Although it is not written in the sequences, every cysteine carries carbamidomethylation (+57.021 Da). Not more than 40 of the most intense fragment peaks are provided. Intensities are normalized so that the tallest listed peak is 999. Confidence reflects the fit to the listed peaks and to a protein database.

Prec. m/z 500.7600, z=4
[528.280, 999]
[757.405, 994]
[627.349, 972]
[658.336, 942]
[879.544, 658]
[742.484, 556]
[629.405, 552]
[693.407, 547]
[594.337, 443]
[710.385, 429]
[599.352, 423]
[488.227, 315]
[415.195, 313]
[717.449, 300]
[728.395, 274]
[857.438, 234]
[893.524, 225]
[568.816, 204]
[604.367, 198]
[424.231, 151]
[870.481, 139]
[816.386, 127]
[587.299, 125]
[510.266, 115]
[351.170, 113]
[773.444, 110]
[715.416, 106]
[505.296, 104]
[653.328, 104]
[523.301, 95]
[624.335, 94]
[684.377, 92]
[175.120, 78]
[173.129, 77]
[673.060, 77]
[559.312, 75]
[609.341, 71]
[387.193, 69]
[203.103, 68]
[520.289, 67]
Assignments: 351.170 y3, 488.227 y4, 587.299 y5, 658.336 y6, 757.405 y7, 870.481 y8, 624.335 y17+++, 415.195 b3, 528.280 b4, 627.349 b5, 728.395 b6, 857.438 b7, 424.231 y4-CH4SO, 523.301 y5-CH4SO, 594.337 y6-CH4SO, 693.407 y7-CH4SO, 893.524 y9-CH4SO, 510.266 b4-H2O, 609.341 b5-H2O, 710.385 b6-H2O, 599.352 a5
Sequence: ERELVTEGESIVAVHGM[Oxidation]K
Probability: 99%
Modifications: oxidation on M17; Chemical formula: C84H142N24O30S; Source protein: Pyruvate kinase (BN1205_077720, A0A0F7UWM4); Species: Toxoplasma gondii; Observed mass: 1999.011 Da; Stretches of unproven order: R2-E3, G8-S10, G16-K18

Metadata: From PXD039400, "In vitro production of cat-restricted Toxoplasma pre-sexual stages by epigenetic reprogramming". The study's record names Homo sapiens and Toxoplasma gondii RH. Protein cleavage by trypsin. The spectra were recorded on Q Exactive HF.